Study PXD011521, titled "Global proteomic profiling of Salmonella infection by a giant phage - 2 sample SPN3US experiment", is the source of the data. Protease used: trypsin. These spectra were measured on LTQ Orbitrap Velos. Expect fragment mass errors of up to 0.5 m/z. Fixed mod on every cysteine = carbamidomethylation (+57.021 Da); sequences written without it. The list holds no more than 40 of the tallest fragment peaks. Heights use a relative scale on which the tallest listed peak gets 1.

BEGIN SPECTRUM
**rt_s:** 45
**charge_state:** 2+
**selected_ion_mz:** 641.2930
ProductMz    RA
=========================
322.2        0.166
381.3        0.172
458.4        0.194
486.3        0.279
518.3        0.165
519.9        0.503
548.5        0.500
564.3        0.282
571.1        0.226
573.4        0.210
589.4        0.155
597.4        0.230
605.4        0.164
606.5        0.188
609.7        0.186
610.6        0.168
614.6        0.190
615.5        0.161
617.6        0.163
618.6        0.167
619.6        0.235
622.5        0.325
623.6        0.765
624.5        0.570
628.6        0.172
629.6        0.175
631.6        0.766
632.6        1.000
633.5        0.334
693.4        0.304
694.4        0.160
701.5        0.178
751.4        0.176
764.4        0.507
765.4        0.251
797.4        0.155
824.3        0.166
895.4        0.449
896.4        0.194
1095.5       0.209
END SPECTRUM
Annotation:
* 322.2 = y(2)
* 518.3 = b(5)
* 519.9 = y(8)++
* 548.5 = y(9)++
* 564.3 = y(4)
* 632.6 = precursor-H2O++
* 693.4 = y(5)
* 694.4 = y(5) isotope
* 764.4 = y(6)
* 765.4 = y(6) isotope
* 895.4 = y(7)
* 896.4 = y(7) isotope
* 1095.5 = y(9)
Interpretation: SVGE[Methyl]MAENQFR [90%]
Molecular formula: C53H84N16O19S
Theoretical neutral mass: 1280.5819 Da
Backbone bonds with an ion: 7 of 10
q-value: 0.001
Neutral mass: 1280.571 Da
Residues whose order the peaks leave open: S1-V2, N8-Q9, F10-R11